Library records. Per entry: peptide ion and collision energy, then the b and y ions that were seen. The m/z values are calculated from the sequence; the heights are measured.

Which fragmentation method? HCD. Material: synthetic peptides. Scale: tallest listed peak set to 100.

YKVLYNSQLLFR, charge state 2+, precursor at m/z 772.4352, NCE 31
175.119;11 y1
292.166;70 b2
322.187;10 y2
391.234;58 b3
435.271;9 y3
504.318;19 b4
548.355;7 y4
667.381;7 b5
676.414;7 y5
690.904;20 y11++
763.446;23 y6
781.424;2 b6
877.489;54 y7
1040.552;92 y8
1109.599;2 b9
1153.636;100 y9
1222.683;1 b10
1252.705;89 y10
1380.800;1 y11

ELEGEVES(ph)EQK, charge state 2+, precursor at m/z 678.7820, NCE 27
147.113;17 y1
243.134;54 b2
275.171;11 y2
372.177;16 b3
400.165;2 y6++
404.214;8 y3
429.198;3 b4
464.687;3 y7++
493.197;3 y8++
557.719;12 y9++
558.241;13 b5
571.212;36 y4
614.261;10 y10++
657.309;7 b6
700.255;35 y5
786.352;3 b7
799.323;74 y6
928.366;15 y7
985.387;100 y8
1114.430;42 y9

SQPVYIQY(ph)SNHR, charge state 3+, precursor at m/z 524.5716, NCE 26
175.119;1 y1
216.098;19 b2
442.674;1 y6++
499.216;2 y7++
513.253;2 y4
580.748;17 y8++
630.282;4 y9++
678.808;100 y10++
756.282;5 y5
884.341;7 y6
997.425;5 y7
1160.488;6 y8

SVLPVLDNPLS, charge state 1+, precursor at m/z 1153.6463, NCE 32
187.108;12 b2
300.192;26 b3
316.187;84 y3
397.245;64 b4
430.230;34 y4
496.313;45 b5
838.467;26 b8
854.462;100 y8
967.546;26 y9

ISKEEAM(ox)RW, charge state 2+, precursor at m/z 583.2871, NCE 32
201.123;8 b2
205.097;4 y1
329.218;4 b3
361.198;6 y2
458.261;16 b4
481.242;4 b8++
483.229;63 y7++
508.234;6 y3
526.745;91 y8++
579.271;25 y4
708.313;45 y5
837.356;100 y6
965.451;27 y7
1052.483;22 y8

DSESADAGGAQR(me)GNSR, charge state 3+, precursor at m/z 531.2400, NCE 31
175.119;1 y1
203.066;9 b2
332.109;3 b3
401.718;1 y7++
419.141;2 b4
430.228;4 y8++
433.215;2 y4
458.739;24 y9++
494.258;46 y10++
551.771;49 y11++
587.290;42 y12++
630.806;100 y13++
695.327;29 y14++